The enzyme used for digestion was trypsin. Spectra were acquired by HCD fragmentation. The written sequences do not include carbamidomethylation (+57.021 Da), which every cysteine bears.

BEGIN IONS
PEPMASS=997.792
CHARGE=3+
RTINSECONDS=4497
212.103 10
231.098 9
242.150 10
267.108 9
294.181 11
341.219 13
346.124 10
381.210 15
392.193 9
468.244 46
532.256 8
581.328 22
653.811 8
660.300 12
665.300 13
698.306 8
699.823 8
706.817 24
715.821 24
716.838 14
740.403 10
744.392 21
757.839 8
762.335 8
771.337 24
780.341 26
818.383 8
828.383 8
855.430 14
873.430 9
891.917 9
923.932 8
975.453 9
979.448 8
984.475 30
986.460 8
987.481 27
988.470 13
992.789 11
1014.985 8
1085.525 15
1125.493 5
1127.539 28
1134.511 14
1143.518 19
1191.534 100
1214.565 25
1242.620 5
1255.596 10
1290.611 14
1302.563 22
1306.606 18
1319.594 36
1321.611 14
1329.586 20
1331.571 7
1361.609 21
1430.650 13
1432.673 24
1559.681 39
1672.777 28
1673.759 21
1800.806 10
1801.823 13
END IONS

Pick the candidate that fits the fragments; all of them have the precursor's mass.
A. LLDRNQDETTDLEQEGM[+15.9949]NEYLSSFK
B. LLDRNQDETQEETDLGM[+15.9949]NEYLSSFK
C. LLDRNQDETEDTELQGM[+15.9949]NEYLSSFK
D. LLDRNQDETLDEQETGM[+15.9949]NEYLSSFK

Option C.

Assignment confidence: 0.99
Assigned peaks: y2 (294.181) | y3 (381.210) | y4 (468.244) | y5 (581.328) | y6 (744.392) | y7 (873.430) | y8 (987.481) | y9 (1134.511) | y10 (1191.534) | y11 (1319.594) | y11 2+ (660.300) | y12 (1432.673) | y12 2+ (716.838) | b6 (740.403) | b7 (855.430) | b8 (984.475) | b9 (1085.525) | b10 (1214.565) | b11 (1329.586) | b11 2+ (665.300) | b12 (1430.650) | b12 2+ (715.821) | b13 (1559.681) | b13 2+ (780.341) | b14 (1672.777) | b15 (1800.806) | y10-CH4SO (1127.539) | y11-CH4SO (1255.596) | y11-NH3 (1302.563) | b12-H2O 2+ (706.817) | b13-H2O 2+ (771.337) | b14-NH3 2+ (828.383) | b15-H2O 2+ (891.917) | int(ET) (231.098) | int(LQ) (242.150) | int(DET) (346.124) | b15 M+1 (1801.823)